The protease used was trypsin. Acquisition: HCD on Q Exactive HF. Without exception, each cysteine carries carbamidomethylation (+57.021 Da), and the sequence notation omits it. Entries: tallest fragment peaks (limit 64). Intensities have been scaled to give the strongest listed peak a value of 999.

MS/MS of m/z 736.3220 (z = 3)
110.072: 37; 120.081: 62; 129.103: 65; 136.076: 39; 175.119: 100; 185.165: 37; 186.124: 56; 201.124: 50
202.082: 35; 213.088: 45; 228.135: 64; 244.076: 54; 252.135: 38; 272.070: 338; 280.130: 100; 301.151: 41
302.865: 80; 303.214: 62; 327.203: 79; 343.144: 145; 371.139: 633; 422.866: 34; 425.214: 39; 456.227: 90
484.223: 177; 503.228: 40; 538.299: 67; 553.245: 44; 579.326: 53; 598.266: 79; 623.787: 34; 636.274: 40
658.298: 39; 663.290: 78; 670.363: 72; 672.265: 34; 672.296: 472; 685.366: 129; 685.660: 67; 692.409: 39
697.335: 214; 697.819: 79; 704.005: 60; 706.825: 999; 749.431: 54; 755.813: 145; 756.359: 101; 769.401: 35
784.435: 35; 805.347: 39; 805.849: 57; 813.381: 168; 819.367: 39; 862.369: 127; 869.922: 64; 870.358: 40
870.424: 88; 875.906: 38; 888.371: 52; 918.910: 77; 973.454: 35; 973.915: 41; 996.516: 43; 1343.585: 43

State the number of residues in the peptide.
The peptide has 18 residues.

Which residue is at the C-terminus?
Arginine, written R.

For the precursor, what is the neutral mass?
2205.944 Da, the result of (m/z minus 1.00728) times 3.

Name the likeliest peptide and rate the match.
1. [-17.0265]-QCVINVPS[+79.9663]LCGMDHTEKR [firm]

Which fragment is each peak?
y1: 175.119
y2: 303.214
y5: 670.363
y8: 973.454
y10++: 623.787
y12++: 755.813
y13++: 805.347
y14++: 862.369
y15++: 918.910
b2: 272.070
b3: 371.139
b4: 484.223
b5: 598.266
b6: 697.335
y11-H3PO4++: 658.298
y12-H3PO4++: 706.825
y13-H3PO4++: 756.359
y14-H3PO4++: 813.381
y15-H3PO4++: 869.922
a2: 244.076
a3: 343.144
a4: 456.227
internal IN: 228.135
internal VIN: 327.203
immonium H: 110.072
y13++ 13C: 805.849
y15-H3PO4++ 13C: 870.424

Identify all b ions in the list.
b2, b3, b4, b5 and b6.